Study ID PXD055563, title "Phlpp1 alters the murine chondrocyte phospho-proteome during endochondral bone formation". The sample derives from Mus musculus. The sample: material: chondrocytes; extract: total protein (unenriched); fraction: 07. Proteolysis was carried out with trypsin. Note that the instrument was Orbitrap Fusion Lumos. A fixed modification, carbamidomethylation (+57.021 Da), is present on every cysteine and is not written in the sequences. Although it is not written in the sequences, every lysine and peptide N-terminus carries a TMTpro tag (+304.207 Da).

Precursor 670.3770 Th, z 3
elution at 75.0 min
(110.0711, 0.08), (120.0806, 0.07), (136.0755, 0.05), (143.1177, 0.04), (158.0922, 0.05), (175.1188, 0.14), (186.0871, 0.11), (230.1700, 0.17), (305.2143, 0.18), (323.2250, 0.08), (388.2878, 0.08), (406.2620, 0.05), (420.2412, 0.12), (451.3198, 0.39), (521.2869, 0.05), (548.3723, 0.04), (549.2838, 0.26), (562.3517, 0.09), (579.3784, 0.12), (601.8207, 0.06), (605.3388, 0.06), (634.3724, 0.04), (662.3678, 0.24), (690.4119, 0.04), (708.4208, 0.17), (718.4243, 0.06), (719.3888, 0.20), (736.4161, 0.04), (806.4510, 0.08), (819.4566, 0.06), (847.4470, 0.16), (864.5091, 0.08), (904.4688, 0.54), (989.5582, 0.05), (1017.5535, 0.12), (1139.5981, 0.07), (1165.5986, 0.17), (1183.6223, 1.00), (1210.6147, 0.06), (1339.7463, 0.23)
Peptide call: DELGQGLQGVEQK
Assignment confidence: secure, 99%
Not ruled out: none in contention
Calculated mass: 2008.1086 Da
Matched intensity: 54%
Bonds covered: 11 of 12
Taxon: Mus musculus
Observed mass: 2008.109 Da
Stretches of unproven order: G9-V10
Annotated peaks:
(110.0711, 0.08) (?), (120.0806, 0.07) (?), (136.0755, 0.05) (?), (143.1177, 0.04) (?), (158.0922, 0.05) (internal GQ-CO), (175.1188, 0.14) (?), (186.0871, 0.11) (internal GQ), (230.1700, 0.17) (?), (305.2143, 0.18) (intact tag), (323.2250, 0.08) (?), (388.2878, 0.08) (?), (406.2620, 0.05) (?), (420.2412, 0.12) (b(1)), (451.3198, 0.39) (y(1)), (521.2869, 0.05) (a(2)), (548.3723, 0.04) (?), (549.2838, 0.26) (b(2)), (562.3517, 0.09) (y(2)-NH3), (579.3784, 0.12) (y(2)), (601.8207, 0.06) (?), (605.3388, 0.06) (?), (634.3724, 0.04) (a(3)), (662.3678, 0.24) (b(3)), (690.4119, 0.04) (y(3)-H2O), (708.4208, 0.17) (y(3)), (718.4243, 0.06) (?), (719.3888, 0.20) (b(4)), (736.4161, 0.04) (?), (806.4510, 0.08) (?), (819.4566, 0.06) (a(5)), (847.4470, 0.16) (b(5)), (864.5091, 0.08) (y(5)), (904.4688, 0.54) (b(6)), (989.5582, 0.05) (a(7)), (1017.5535, 0.12) (b(7)), (1139.5981, 0.07) (?), (1165.5986, 0.17) (?), (1183.6223, 1.00) (?), (1210.6147, 0.06) (?), (1339.7463, 0.23) (?)